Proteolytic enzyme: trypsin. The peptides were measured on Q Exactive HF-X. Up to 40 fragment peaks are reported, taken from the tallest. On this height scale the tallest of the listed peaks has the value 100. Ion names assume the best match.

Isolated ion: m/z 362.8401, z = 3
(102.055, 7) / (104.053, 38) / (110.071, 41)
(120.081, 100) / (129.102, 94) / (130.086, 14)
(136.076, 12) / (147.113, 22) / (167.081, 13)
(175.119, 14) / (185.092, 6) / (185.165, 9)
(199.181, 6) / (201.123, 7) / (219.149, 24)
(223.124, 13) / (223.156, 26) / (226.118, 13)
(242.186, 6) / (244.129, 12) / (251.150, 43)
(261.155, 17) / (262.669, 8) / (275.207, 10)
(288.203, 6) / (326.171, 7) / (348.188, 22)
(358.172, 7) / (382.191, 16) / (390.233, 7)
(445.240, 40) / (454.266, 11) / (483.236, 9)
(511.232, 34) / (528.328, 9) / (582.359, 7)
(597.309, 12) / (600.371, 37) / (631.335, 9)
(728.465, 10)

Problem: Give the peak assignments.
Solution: 147.113 is y1 +K, 261.155 is y2 +N, 348.188 is y3 +S, 445.240 is y4 +P, 223.124 is y4++, 251.150 is b2 +HL, 382.191 is b3 +M, 511.232 is b4 +E, 129.102 is y1-H2O, 130.086 is y1-NH3, 244.129 is y2-NH3, 223.156 is a2, 483.236 is a4, 167.081 is internal PS-H2O, 185.092 is internal PS, 102.055 is immonium E, 104.053 is immonium M, 110.071 is immonium H

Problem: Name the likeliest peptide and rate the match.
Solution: HLMEMPSNK - 99%

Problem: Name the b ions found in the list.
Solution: b2, b3 and b4.